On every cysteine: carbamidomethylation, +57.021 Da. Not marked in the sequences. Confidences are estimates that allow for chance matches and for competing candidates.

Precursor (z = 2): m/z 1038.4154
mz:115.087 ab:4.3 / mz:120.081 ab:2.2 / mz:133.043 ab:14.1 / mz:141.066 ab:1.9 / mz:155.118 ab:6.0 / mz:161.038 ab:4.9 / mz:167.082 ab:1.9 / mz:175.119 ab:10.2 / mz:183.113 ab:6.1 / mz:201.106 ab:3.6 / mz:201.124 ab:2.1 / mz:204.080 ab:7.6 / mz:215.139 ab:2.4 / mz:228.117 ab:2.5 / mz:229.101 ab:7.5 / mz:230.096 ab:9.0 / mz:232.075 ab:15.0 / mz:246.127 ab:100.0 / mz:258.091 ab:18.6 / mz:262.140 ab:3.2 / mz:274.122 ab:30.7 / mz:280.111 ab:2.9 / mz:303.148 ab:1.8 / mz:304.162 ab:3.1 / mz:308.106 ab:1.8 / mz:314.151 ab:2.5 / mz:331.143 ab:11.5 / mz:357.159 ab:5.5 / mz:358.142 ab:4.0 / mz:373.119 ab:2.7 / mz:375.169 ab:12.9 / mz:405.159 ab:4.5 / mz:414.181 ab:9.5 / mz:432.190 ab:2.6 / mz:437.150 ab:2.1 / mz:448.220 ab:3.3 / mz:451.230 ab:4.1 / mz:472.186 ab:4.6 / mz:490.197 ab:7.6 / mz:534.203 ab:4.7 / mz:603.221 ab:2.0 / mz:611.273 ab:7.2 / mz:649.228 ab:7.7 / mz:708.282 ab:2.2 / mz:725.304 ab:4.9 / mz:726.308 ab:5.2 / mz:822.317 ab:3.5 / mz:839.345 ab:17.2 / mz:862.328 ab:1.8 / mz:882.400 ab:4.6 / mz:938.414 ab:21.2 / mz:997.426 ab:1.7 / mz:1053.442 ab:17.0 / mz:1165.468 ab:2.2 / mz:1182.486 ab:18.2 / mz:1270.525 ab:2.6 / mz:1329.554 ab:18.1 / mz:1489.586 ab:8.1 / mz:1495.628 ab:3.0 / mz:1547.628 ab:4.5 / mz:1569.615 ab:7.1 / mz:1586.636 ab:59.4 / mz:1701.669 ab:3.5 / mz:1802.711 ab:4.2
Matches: {"CITDPCFEDVNNCFER": "99%"}
Monoisotopic mass: 2074.8183 Da | Error: -1.0 ppm | Cleavages seen: 13 of 15 | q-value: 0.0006 | Order not shown by the fragments: C1-I2, N12-C13
Marked peaks:
imm(F)	120.08
a1	133.04
y1	175.12
int. IT	215.14
int. PC-CO	230.10
a2	246.13
int. PC	258.09
b2	274.12
int. CF-CO	280.11
y2	304.16
int. CF	308.11
b3-H2O	357.16
int. DPC	373.12
b3	375.17
int. PCF	405.16
int. CFE	437.15
y3	451.23
b4-H2O	472.19
b4	490.20
int. PCFE	534.20
int. PCFED	649.23
y5-NH3	708.28
y5	725.30
y6-NH3	822.32
y6	839.35
y7	938.41
y8	1053.44
y9-NH3	1165.47
y9	1182.49
y10	1329.55
y11	1489.59
y12-NH3	1569.62
y12	1586.64
y13	1701.67
y14	1802.71

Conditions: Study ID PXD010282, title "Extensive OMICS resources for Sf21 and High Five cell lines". Species listed for the study: Spodoptera frugiperda and Trichoplusia ni. Sample details: strain: Sf21; material: cells; extract: tryptic peptides, high pH reversed-phase prefractionated; method: MaxQuant Andromeda peak list, HCD FTMS. Digestion enzyme: trypsin. Multiply charged fragments may be listed at their singly charged m/z, since the data were charge-deconvoluted.